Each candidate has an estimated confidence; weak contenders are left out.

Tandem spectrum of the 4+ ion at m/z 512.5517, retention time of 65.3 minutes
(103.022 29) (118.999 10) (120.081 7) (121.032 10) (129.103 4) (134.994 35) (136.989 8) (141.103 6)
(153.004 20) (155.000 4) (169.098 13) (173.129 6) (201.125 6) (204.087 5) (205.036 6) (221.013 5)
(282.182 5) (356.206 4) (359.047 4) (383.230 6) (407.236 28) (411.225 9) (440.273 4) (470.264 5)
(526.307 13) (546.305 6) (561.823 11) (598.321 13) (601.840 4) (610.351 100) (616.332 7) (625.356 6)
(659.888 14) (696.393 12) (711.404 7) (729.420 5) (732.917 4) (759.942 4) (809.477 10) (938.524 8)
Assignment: ISSIQSIVPALEIANAHRK 0.99
Modified residues: none
Theoretical neutral mass: 2046.1586 Da
Precursor mass error: +9.3 ppm
Explained intensity: 65%
Protein match: 60 kDa heat shock protein, mitochondrial (HSPD1, P10809)
Location: 251-269
Order not fixed by the main ion series: I1-S2, S3-Q5, N15-A16, H17-K19
Fragment ions: 440.273 (y3+); 625.356 (y5+); 696.393 (y6+); 809.477 (y7+); 938.524 (y8+); 526.307 (y9++); 561.823 (y10++); 610.351 (y11++); 407.236 (y11+++); 659.888 (y12++); 759.942 (y14++); 201.125 (b2+); 616.332 (b6+); 729.420 (b7+); 129.103 (y1-H2O+); 601.840 (y11-NH3++); 383.230 (b4-H2O+); 598.321 (b6-H2O+); 711.404 (b7-H2O+); 173.129 (a2+); 141.103 (int. PA-CO); 169.098 (int. PA); 282.182 (int. PAL); 411.225 (int. PALE)

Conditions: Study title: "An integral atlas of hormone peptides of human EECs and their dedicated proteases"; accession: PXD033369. Organism: Homo sapiens. Human ileum-derived organoids with doxycycline-inducible NEUROG3 were differentiated into enteroendocrine cells to study prohormone processing. CRISPR-Cas9 knockouts of hormone-processing proteases (PCSK1, PCSK2, PCSK1/PCSK2, CPE, CPB1 and others) were compared with parental and wild-type sibling clones by peptidomics of intracellular lysates and stimulated secretomes, in technical triplicates. Recorded for this sample: genotype: PCSK1 knockout. Proteins were cut into peptides with trypsin. The mass spectrometer was Orbitrap Exploris 480.